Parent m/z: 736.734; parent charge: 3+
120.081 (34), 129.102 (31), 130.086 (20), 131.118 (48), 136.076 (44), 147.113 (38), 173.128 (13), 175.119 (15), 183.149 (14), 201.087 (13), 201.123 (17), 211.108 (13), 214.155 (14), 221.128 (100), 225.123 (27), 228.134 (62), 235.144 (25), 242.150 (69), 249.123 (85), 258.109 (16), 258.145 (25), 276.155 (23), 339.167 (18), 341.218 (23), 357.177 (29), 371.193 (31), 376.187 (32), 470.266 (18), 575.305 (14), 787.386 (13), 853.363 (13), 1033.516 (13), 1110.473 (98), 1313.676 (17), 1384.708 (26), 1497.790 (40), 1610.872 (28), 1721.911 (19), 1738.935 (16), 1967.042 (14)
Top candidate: LQEVQLLAEQLRPDAEVEK (prob. 0.99)
Modified residues: none; Chemical formula: C96H162N26O33; Calculated monoisotopic mass: 2207.1798 Da; Intensity explained: 46%; Bonds covered: 11 of 18
Assignments: 129.102 is y1-H2O; 130.086 is y1-NH3; 147.113 is y1; 214.155 is a2; 225.123 is b2-NH3; 242.150 is b2; 258.145 is y2-H2O; 276.155 is y2; 339.167 is int. QEV-H2O; 341.218 is int. VQL; 357.177 is int. QEV; 371.193 is b3; 470.266 is b4; 575.305 is y5; 787.386 is y7; 1313.676 is y11; 1384.708 is y12; 1497.790 is y13; 1610.872 is y14; 1721.911 is y15-NH3; 1738.935 is y15; 1967.042 is y17

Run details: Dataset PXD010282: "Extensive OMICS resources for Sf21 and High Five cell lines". The study's record names Spodoptera frugiperda and Trichoplusia ni. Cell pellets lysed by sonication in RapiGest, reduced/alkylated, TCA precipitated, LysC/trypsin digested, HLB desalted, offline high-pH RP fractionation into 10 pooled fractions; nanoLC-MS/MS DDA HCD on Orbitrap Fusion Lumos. Sample conditions: strain: Sf21; material: cells; extract: tryptic peptides, high pH reversed-phase prefractionated; method: MaxQuant Andromeda peak list, HCD FTMS. Protease for the digest: trypsin. Charge deconvolution was applied to those fragments whose charge was readable.